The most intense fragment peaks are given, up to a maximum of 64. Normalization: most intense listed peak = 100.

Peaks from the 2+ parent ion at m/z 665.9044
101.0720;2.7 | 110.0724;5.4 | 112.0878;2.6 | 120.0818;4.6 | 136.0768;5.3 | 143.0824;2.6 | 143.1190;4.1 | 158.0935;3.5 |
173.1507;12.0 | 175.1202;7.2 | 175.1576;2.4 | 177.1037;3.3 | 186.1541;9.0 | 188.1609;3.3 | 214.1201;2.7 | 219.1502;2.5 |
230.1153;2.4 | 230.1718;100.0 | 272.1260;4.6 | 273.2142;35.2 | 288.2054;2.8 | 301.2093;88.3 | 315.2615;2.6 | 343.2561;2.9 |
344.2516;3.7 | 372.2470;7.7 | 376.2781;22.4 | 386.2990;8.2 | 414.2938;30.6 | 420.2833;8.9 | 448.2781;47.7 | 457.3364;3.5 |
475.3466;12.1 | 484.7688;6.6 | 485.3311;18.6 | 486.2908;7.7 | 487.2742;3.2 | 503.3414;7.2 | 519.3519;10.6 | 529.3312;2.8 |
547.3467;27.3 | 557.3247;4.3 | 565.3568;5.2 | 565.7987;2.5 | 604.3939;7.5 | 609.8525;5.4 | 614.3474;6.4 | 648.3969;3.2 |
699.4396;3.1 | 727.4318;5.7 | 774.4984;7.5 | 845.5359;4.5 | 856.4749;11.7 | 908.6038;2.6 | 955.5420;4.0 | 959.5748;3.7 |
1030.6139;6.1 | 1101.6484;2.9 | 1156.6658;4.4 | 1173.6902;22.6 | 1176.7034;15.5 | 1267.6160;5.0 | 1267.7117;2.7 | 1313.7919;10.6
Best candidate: [TMT6plex]-AANAGLQ[Deamidated]VK[TMT6plex]
Reliability: high, 90%
Lower-ranked matches: none
Modifications: a TMT 6/10/11-plex tag on the N-terminus, deamidation on Q7 and a TMT 6/10/11-plex tag on K9
Calculated monoisotopic mass: 1329.8022 Da
Mass error: -6.0 ppm
Intensity explained: 51%
Bond coverage: 8 of 8
Protein: Ketol-acid reductoisomerase (NADP(+)) (ilvC, Q0KCU2)
Position in protein: 56-64
Observed mass: 1329.794 Da
Residues the ladder does not order: none
Fragment matches: whole tag 230.1718, a_1 273.2142, b_1 301.2093, a_2 344.2516, b_2 372.2470, y_1 376.2781, y_2-18 457.3364, y_2 475.3466, b_3 486.2908, a_4 529.3312, b_4 557.3247, y_3 604.3939, b_5 614.3474, a_6 699.4396, b_6 727.4318, y_5 774.4984, y_6 845.5359, b_7 856.4749, b_8 955.5420, y_7 959.5748, y_8 1030.6139

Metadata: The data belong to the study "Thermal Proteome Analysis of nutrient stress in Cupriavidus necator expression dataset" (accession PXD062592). The sample under study is from Cupriavidus necator H16. The sample: strain: H16; material: cells. Proteins were subjected to digestion with trypsin. Acquired on Q Exactive. Fragments with a clear isotope pattern were recalculated as singly charged ions.